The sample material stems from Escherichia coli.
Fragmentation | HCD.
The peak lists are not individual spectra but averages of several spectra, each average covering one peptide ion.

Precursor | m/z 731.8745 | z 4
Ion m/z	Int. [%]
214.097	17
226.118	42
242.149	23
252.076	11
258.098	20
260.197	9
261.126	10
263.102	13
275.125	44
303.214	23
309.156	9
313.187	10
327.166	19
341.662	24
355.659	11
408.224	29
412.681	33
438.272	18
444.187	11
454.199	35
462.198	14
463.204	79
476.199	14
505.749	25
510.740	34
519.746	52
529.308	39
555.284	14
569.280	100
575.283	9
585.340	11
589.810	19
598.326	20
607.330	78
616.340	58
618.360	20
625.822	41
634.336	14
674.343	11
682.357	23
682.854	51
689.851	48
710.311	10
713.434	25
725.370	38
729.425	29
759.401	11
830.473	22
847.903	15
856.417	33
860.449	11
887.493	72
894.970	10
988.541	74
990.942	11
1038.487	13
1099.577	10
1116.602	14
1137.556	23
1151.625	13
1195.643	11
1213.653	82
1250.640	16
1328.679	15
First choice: HHSNPHNTIVLQAFDPQTGTLSPERK 0.99
Modified residues: none
Formula: C127H198N40O40
Backbone bonds with an ion: 20 of 25
Species: Escherichia coli
Ion assignments: [(303.214, "y2"), (529.308, "y4"), (616.340, "y5"), (729.425, "y6"), (830.473, "y7"), (887.493, "y8"), (988.541, "y9"), (1116.602, "y10"), (1213.653, "y11"), (607.330, "y11++"), (1328.679, "y12"), (275.125, "b2"), (476.199, "b4"), (710.311, "b6"), (355.659, "b6++"), (412.681, "b7++"), (463.204, "b8++"), (1038.487, "b9"), (519.746, "b9++"), (1137.556, "b10"), (569.280, "b10++"), (1250.640, "b11"), (625.822, "b11++"), (689.851, "b12++"), (725.370, "b13++"), (856.417, "b15++"), (598.326, "y5-H2O"), (1099.577, "y10-NH3"), (1195.643, "y11-H2O"), (454.199, "b8-H2O++"), (510.740, "b9-H2O++"), (847.903, "b15-NH3++"), (226.118, "PQ internal"), (242.149, "LQ internal"), (263.102, "FD internal"), (309.156, "PQT-H2O internal"), (313.187, "LQA internal"), (327.166, "PQT internal"), (462.198, "QAFD internal")]